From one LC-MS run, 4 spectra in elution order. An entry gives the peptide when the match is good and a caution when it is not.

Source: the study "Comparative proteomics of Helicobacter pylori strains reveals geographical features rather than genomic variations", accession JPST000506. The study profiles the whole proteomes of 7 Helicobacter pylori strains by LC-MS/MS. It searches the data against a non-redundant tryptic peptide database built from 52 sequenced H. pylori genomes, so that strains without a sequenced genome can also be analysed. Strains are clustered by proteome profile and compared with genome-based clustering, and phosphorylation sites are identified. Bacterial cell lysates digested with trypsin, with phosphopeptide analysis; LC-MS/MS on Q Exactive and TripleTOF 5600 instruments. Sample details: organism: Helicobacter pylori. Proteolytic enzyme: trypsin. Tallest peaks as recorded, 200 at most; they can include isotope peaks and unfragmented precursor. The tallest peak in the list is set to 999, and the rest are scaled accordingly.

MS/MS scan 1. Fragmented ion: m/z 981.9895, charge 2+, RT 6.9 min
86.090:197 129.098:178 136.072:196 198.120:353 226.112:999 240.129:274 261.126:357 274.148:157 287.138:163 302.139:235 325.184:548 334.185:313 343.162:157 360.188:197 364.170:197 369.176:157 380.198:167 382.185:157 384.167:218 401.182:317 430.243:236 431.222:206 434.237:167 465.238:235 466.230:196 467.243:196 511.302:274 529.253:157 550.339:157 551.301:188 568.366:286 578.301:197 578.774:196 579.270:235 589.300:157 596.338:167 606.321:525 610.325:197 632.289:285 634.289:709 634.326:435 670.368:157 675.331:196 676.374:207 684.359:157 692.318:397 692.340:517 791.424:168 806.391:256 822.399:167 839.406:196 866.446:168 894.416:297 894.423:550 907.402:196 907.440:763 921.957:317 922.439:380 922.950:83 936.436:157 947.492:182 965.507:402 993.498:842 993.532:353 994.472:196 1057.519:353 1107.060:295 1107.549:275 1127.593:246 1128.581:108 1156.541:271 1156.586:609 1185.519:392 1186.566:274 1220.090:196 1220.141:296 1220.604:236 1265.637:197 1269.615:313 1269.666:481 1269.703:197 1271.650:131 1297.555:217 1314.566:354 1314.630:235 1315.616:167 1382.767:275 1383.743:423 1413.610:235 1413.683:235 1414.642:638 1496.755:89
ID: GFMENIIQPPISDDKEK picked at isotope +2 - 0.45 or NFM(+15.99)GNIIQPPISDDKEK picked at isotope +1 - 0.30 or anything else - 0.25
More than one peptide fits the precursor and some of the fragments.
Peak assignments for the leading candidate: y8²⁺ = 466.230, y10²⁺ = 578.774, y10²⁺ isotope = 579.270, y5 = 634.289, b6 = 692.318, b10 = 1127.593, b10 isotope = 1128.581, y10 = 1156.586, y11 = 1269.666, y12 = 1382.767, y13 = 1496.755

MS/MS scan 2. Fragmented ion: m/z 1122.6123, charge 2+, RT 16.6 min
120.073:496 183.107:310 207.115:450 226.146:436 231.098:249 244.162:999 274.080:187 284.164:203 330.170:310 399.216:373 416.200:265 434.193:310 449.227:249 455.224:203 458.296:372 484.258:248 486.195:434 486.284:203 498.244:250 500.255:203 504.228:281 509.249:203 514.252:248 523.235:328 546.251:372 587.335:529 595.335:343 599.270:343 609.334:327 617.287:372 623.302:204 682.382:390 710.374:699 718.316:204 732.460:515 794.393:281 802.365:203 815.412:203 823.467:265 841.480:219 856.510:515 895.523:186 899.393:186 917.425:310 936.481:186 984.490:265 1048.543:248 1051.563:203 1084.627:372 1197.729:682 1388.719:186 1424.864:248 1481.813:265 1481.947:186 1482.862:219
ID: LSFTDAQGNIIDLGVIETIPK - 0.90
Mods: none; Elemental formula: C101H166N24O33; Precursor mass error: +2.3 ppm; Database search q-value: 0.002; Taxon: Helicobacter pylori
Peak assignments: b2-H2O = 183.107, y2 = 244.162, b3-H2O = 330.170, b4 = 449.227, y4 = 458.296, b5-H2O = 546.251, y5 = 587.335, b6-H2O = 617.287, b8-H2O = 802.365, y8 = 856.510, b9-NH3 = 917.425, y10 = 1084.627, y11 = 1197.729, b13 = 1388.719, y13 = 1424.864, y14 = 1481.813

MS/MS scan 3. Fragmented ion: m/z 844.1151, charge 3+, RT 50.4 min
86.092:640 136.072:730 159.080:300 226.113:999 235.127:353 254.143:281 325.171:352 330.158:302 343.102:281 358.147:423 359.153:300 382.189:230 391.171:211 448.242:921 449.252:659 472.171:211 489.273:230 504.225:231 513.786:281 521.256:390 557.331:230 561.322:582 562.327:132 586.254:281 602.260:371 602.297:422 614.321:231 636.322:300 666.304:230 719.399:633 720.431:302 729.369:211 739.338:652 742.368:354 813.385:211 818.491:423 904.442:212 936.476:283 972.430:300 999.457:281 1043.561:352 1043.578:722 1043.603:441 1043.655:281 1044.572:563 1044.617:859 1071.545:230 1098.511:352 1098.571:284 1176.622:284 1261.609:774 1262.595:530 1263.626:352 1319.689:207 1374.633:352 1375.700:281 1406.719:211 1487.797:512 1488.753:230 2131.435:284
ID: (+57.02)-NWMIHPYVYLIPQVGTLPGFK - 0.55 or anything else - 0.45
Peak assignments: imm(Y) = 136.072, a2 = 330.158, b2 = 358.147, int(MIH) = 382.189, y4 = 448.242, b3-NH3 = 472.171, y10-NH3²⁺ = 513.786, y5 = 561.322, y5 isotope = 562.327, b4 = 602.260, y7 = 719.399, b5 = 739.338, y8 = 818.491, b7 = 999.457, y10 = 1043.578, y10 isotope = 1044.572, b8 = 1098.511, b9 = 1261.609, b9 isotope = 1262.595, b10 = 1374.633, b11 = 1487.797

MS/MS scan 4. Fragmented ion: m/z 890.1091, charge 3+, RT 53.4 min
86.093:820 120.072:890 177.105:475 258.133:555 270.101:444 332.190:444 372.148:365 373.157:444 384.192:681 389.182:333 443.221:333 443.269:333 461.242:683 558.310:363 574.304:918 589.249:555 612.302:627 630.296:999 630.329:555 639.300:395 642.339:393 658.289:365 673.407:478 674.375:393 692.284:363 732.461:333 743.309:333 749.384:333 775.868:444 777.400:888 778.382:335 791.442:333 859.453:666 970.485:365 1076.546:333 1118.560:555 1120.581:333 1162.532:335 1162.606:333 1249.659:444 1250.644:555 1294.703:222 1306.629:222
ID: (+57.02)-LSSGIDFIIDPGFSSSEWVLENAK - 0.35 or anything else - 0.65
Peak assignments: imm(L/I) = 86.093, b2 = 258.133, int(DPG) = 270.101, y3 = 332.190, b4-H2O = 384.192, int(PGFS) = 389.182, y4-H2O = 443.221, y4 = 461.242, y5 = 574.304, b6-H2O = 612.302, b6 = 630.296, y6 = 673.407, a7 = 749.384, y14²⁺ = 775.868, b7 = 777.400, y7 = 859.453, y8-H2O = 970.485, b10 = 1118.560, y10 = 1162.606